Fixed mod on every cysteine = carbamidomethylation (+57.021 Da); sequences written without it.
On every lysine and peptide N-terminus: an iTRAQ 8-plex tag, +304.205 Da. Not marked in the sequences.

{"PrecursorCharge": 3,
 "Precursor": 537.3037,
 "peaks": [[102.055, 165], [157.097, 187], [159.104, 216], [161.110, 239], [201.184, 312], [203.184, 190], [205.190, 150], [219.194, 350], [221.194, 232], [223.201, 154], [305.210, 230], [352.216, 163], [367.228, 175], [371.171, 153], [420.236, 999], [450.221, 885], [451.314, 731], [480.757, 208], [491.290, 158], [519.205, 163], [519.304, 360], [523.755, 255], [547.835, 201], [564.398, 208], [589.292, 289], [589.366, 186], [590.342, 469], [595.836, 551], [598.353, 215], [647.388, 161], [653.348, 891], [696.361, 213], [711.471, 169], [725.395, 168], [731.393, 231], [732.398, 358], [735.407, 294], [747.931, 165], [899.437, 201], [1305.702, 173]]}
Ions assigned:
ion	m/z
cleaved tag	305.210
b1	420.236
y1	451.314
b2	519.304
y2	564.398
b3	590.342
y8 2+	595.836
y3	711.471
b6	899.437
Proposed peptide: DVAATDFIK and a sodium ion in place of a proton (+21.982 Da), position not fixed by the fragments, strong, 90%
Protein match: 40S ribosomal protein S19 (PTTT1_LOCUS40327, A0A8J9X714); Observed mass: 1608.889 Da

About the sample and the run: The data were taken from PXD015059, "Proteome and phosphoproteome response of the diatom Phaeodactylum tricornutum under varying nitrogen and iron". The sample originates from Phaeodactylum tricornutum. Sample details: material: cells. For digestion, trypsin was used. Measured on LTQ Orbitrap Velos.